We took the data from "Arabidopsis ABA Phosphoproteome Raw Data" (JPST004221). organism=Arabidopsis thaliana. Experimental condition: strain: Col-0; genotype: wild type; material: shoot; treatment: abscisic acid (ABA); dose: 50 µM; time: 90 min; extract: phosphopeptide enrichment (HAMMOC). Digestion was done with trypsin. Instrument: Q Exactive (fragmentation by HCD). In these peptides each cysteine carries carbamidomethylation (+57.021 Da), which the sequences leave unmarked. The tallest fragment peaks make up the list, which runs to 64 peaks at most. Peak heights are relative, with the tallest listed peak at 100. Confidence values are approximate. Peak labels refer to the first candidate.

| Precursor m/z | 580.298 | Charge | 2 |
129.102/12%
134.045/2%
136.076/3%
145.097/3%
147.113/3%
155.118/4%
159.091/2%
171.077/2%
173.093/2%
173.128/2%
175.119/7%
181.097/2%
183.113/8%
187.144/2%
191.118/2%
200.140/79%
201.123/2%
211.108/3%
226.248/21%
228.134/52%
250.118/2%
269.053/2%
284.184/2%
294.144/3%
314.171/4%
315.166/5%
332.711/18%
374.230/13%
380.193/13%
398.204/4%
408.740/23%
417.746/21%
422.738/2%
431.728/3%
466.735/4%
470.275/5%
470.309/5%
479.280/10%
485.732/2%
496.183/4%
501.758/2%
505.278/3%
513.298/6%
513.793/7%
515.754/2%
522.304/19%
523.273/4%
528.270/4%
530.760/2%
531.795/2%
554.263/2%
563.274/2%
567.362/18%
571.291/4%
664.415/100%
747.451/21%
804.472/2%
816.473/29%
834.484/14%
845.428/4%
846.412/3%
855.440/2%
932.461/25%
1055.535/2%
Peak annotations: int LS-CO at 173.128; y1 at 175.119; int LS-H2O at 183.113; a2 at 200.140; int LS at 201.123; b2-NH3 at 211.108; b2 at 228.134; int ST[+79.9663] at 269.053; y5(2+) at 284.184; b3 at 315.166; y6(2+) at 332.711; y7-H3PO4(2+) at 374.230; b4-H3PO4 at 398.204; y8-H3PO4(2+) at 417.746; y8(2+) at 466.735; y4 at 470.309; b4 at 496.183; y9(2+) at 523.273; y5 at 567.362; parent-H2O(2+) at 571.291; y6 at 664.415; y7-H3PO4 at 747.451; y8-H3PO4 at 834.484; y7 at 845.428; y8 at 932.461
Rank 1: NLST[+79.9663]PPPVVR - 0.99
Modified residues: phosphorylation on T4 | Chemical formula: C48H83N14O17P | Calculated mass: 1158.5798 Da | Intensity explained: 66% | Cleavages seen: 7 of 9 | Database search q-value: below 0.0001 | Residues whose order the peaks leave open: P7-V9